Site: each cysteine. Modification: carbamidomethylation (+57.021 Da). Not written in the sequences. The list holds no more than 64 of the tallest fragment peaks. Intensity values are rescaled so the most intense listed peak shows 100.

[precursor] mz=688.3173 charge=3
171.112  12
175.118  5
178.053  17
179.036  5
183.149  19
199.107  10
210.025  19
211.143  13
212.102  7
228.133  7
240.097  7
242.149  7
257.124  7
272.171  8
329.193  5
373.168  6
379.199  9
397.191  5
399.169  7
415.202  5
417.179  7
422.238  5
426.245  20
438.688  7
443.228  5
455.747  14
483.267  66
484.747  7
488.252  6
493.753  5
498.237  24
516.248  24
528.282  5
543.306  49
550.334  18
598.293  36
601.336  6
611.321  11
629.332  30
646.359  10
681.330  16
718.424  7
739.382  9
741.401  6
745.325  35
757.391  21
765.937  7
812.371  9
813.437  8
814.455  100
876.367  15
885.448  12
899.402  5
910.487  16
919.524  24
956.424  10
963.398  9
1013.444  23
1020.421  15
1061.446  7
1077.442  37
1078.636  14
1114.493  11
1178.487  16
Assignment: TPMSVLQQTGGSMM[+15.9949]DGPGPR
Assignment confidence: 98%
PTMs: oxidation on M14; Formula: C83H139N25O30S3; Monoisotopic mass: 2061.9282 Da; Precursor mass error: +0.9 ppm; Intensity explained: 58%; Bonds covered: 17 of 19; Protein: Serine/arginine repetitive matrix protein 2 (Srrm2, Q8BTI8); Protein positions: 2096-2115; Measured neutral mass: 2061.930 Da; Stretches of unproven order: T1-P2, M3-S4
Fragment ions: 175.118 (y1), 272.171 (y2), 329.193 (y3), 426.245 (y4), 483.267 (y5), 598.293 (y6), 745.325 (y7), 373.168 (y7²⁺), 876.367 (y8), 438.688 (y8²⁺), 963.398 (y9), 1020.421 (y10), 1077.442 (y11), 1178.487 (y12), 199.107 (b2), 417.179 (b4), 516.248 (b5), 629.332 (b6), 757.391 (b7), 885.448 (b8), 681.330 (y7-CH4SO), 812.371 (y8-CH4SO), 899.402 (y9-CH4SO), 956.424 (y10-CH4SO), 1013.444 (y11-CH4SO), 1114.493 (y12-CH4SO), 399.169 (b4-H2O), 498.237 (b5-H2O), 611.321 (b6-H2O), 739.382 (b7-H2O), 171.112 (a2), 488.252 (a5), 601.336 (a6), 212.102 (int. GPG), 242.149 (int. LQ), 257.124 (int. QQ), 415.202 (int. PMSV), 528.282 (int. PMSVL)

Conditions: Sample organism: Mus musculus. The sample: strain: E14TG2a embryonic stem cells; material: nuclear extract; genotype: 3xHA-E2F6 expressing; treatment: anti-HA immunoprecipitation. Instrument | Q Exactive Plus.